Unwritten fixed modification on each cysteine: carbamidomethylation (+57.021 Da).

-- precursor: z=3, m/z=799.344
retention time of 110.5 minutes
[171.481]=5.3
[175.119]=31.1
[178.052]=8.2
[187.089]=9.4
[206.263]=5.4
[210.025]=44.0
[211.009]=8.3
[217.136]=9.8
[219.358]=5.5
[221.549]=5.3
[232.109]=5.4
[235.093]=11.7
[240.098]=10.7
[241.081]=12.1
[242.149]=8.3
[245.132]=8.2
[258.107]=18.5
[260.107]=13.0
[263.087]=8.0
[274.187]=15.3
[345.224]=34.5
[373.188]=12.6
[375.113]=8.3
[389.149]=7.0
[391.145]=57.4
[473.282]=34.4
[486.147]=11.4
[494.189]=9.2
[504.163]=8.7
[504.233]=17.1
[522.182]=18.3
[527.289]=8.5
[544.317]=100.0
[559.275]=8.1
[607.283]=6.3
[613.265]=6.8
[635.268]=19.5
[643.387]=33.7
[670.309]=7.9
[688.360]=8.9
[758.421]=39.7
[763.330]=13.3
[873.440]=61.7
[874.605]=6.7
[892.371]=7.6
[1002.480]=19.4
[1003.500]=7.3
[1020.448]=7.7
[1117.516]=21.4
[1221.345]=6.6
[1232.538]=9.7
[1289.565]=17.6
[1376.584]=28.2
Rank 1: MMQMLQEQSGDDEDDVAQAVR (very high, 99%)
Modified residues: none
Molecular formula: C94H154N28O39S3
Theoretical neutral mass: 2395.0090 Da
Explained intensity: 78%
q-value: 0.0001
Precursor neutral mass: 2395.010 Da
Residues the ladder does not order: none
Marked peaks:
- 175.119: y1
- 217.136: internal ML-CO
- 232.109: internal MQ-CO
- 235.093: a2
- 240.098: internal QE-H2O
- 242.149: internal LQ
- 245.132: internal ML
- 258.107: internal QE
- 260.107: internal MQ
- 263.087: b2
- 274.187: y2
- 345.224: y3
- 373.188: internal QML
- 375.113: internal SGDD
- 391.145: b3
- 473.282: y4
- 494.189: a4
- 504.233: internal MQML
- 522.182: b4
- 527.289: y5-NH3
- 544.317: y5
- 635.268: b5
- 643.387: y6
- 758.421: y7
- 763.330: b6
- 873.440: y8
- 892.371: b7
- 1002.480: y9
- 1117.516: y10
- 1232.538: y11
- 1289.565: y12
- 1376.584: y13

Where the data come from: Species listed for the study: Leishmania tarentolae and Trypanosoma cruzi cruzi. Protease used: trypsin. Measured on Q Exactive.